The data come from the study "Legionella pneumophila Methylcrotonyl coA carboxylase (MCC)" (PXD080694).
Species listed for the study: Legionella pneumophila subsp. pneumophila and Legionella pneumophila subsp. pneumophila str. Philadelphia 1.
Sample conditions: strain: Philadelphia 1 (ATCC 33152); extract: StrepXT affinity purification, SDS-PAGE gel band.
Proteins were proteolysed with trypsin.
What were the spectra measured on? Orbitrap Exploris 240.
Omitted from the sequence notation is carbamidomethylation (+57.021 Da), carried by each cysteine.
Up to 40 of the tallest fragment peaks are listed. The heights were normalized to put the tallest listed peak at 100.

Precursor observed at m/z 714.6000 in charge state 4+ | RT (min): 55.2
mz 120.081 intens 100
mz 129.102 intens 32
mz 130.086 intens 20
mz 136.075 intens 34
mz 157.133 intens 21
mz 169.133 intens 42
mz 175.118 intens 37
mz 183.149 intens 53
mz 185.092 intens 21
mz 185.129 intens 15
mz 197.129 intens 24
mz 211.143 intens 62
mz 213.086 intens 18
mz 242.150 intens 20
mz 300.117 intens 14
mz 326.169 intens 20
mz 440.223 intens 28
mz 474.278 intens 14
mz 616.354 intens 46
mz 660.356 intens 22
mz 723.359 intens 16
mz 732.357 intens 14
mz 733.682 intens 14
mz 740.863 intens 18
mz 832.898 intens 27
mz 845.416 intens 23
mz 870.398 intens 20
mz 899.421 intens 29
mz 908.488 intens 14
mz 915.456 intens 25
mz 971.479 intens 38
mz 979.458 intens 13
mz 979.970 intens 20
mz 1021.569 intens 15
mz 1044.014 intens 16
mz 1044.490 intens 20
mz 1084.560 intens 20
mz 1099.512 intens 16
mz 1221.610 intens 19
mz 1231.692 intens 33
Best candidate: TTDPLLQEAFGWQM(ox)HLSSHWIWR
Conf.: low
Other possibilities: TTDPLLQEAFGW(ox)QMHLSSHWIWR - very low
The peaks do not settle the modification site.
Species: Legionella pneumophila | Precursor neutral mass: 2854.371 Da
Matched peaks under the best match: 175.118 y1, 474.278 y3, 660.356 y4, 971.479 y7, 1084.560 y8, 1221.610 y9, 870.398 y13 2+, 979.458 y15 2+, 832.898 y12-H2O 2+, 185.092 b2-H2O, 300.117 b3-H2O, 1099.512 b10-NH3, 326.169 internal-DPL, 120.081 imm(F)